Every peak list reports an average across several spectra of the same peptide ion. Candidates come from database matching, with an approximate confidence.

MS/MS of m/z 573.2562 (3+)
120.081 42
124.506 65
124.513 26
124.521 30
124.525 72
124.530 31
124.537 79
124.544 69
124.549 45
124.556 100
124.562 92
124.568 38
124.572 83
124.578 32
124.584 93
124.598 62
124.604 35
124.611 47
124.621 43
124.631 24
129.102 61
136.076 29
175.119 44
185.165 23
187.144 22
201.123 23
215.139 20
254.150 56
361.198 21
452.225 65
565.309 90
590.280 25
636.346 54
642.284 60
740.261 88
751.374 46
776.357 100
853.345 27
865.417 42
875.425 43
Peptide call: ARTS(ph)EDINDALNYR
Conf.: likely
Close rivals: ART(ph)SEDINDALNYR [long shot]
Localization is not certain.
Species: Escherichia coli
Peak identities (best match): 136.076 -> Imm-Y, 175.119 -> y1, 452.225 -> y3, 565.309 -> y4, 636.346 -> y5, 642.284 -> b6-H3PO4, 740.261 -> b6, 751.374 -> y6, 853.345 -> b7, 865.417 -> y7

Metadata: Organism(s): Escherichia coli. Fragmented by HCD.